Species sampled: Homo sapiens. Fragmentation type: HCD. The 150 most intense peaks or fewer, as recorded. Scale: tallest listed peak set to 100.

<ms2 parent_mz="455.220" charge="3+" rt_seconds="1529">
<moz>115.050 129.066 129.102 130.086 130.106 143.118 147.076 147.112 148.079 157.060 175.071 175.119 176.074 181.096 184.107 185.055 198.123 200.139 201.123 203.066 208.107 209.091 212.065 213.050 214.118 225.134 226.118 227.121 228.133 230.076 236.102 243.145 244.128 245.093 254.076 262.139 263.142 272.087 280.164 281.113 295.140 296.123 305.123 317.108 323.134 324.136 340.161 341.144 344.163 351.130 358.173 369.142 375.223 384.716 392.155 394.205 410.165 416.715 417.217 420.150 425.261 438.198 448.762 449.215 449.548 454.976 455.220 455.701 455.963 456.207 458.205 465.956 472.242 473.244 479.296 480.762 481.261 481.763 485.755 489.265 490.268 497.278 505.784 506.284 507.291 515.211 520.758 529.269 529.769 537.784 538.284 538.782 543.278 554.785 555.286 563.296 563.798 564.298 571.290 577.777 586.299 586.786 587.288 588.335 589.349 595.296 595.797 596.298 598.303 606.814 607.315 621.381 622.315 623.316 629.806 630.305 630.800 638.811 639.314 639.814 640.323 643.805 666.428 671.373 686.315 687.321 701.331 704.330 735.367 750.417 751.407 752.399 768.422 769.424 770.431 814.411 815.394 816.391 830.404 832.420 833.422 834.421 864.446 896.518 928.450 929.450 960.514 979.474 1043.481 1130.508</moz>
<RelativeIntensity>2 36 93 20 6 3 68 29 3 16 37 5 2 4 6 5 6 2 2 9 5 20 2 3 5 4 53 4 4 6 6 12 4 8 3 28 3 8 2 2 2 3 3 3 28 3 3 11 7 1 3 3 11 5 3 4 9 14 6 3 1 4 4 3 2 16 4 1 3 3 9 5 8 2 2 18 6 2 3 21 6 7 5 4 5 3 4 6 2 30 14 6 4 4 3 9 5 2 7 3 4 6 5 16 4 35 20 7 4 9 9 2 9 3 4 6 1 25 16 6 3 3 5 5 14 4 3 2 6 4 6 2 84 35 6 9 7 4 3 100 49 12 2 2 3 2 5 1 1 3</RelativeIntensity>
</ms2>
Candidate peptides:
1) SSDNKPM(+15.99)VNLDK [99%]
Modified residues: oxidation on M7; Molecular formula: C55H94N16O22S; Monoisotopic mass: 1362.6449 Da; Matched intensity: 74%; Organism: Homo sapiens; Measured neutral mass: 1362.638 Da
Interpreted peaks: y7 at 832.420, y1-18 at 129.102, y7-64 at 768.422, a2 at 147.076, y7 iso1 at 833.422, b2 at 175.071, y10^2 at 595.296, y7-64 iso1 at 769.424, y9^2 at 537.784, y1 at 147.112, y2 at 262.139, y11^2 at 638.811, y4 at 489.265, y10^2 iso1 at 595.797, y1-17 at 130.086, y8^2 at 480.762, b2-18 at 157.060, y11^2 iso1 at 639.314, y5 at 588.335, y9^2 iso1 at 538.284, y7^2 at 416.715, internal PM(+15.99)VNLD at 686.315, internal NK at 243.145, y7 iso2 at 834.421, y3 at 375.223, y11-64^2 at 606.814, y7-18 at 814.411, y10-64^2 at 563.296, internal SD at 203.066, y11-64^2 iso1 at 607.315, internal PM(+15.99)VN at 458.205, y4-17 at 472.242, internal PM(+15.99) at 245.093, b3-18 at 272.087, internal PM(+15.99)V at 344.163, internal PM(+15.99)VNL at 571.290, y7-17 at 815.394, y10^2 iso2 at 596.298, y10-17^2 at 586.786, y7^2 iso1 at 417.217, y11^2 iso2 at 639.814, y4 iso1 at 490.268, y8^2 iso1 at 481.261, y9^2 iso2 at 538.782, y7-64 iso2 at 770.431, internal DN at 230.076, y9-17^2 at 529.269, y6 at 735.367, y1-18 iso1 at 130.106, y7-64^2 at 384.716, y10-17^2 iso1 at 587.288, y9-64^2 at 505.784, internal VN at 214.118, internal SD-18 at 185.055, y6-64 at 671.373, y8 at 960.514, y10-64^2 iso1 at 563.798, y7-17 iso1 at 816.391, internal PM(+15.99)VNLD iso1 at 687.321, internal NL at 228.133, y2-18 at 244.128, y11-18^2 at 629.806, b8^2 at 438.198, precursor^3 at 455.220, y9-64^2 iso1 at 506.284, y8-64^2 at 448.762, a2 iso1 at 148.079, internal DNK at 358.173, precursor-18^3 at 449.215, y2 iso1 at 263.142, b5-17 at 515.211, internal SDN at 317.108, y8^2 iso2 at 481.763, internal NL-28 at 200.139, y10-64^2 iso2 at 564.298, precursor-18^3 iso1 at 449.548, y4-17 iso1 at 473.244, b2 iso1 at 176.074, y9-17^2 iso1 at 529.769, y8-64 at 896.518